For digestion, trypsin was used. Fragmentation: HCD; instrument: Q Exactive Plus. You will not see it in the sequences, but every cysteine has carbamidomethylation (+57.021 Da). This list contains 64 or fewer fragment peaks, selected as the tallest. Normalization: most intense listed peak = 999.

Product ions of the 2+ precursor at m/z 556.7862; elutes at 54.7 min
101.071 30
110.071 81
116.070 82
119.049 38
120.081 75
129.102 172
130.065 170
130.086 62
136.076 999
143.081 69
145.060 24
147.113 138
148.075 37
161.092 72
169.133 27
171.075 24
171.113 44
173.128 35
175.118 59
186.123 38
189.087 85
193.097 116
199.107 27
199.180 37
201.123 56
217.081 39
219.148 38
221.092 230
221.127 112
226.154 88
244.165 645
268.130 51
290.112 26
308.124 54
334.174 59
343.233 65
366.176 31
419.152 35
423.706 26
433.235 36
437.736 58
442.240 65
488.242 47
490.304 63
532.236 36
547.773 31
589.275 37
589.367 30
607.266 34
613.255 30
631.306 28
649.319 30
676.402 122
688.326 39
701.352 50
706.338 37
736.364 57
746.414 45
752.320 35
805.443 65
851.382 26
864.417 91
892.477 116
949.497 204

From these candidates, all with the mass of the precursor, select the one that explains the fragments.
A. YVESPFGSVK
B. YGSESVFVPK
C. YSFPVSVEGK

Answer: B
Looking at matched b and y ions, we get 2 for A, 11 for B and 2 for C.

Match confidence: firm, 99%
Peaks accounted for: 136.08 = immonium Y, 244.17 = y2, 221.09 = b2, 949.50 = y9, 129.10 = y1-H2O, 147.11 = y1, 676.40 = y6, 193.10 = a2, 892.48 = y8, 226.15 = y2-H2O, 189.09 = internal SE-CO, 120.08 = immonium F, 805.44 = y7, 343.23 = y3, 490.30 = y4, 130.09 = y1-NH3, 334.17 = internal SVF, 437.74 = y8-H2O++, 308.12 = b3, 217.08 = internal SE, 419.15 = b4-H2O, 752.32 = b7-H2O, 547.77 = p-H2O++, 589.37 = y5, 290.11 = b3-H2O, 145.06 = internal GS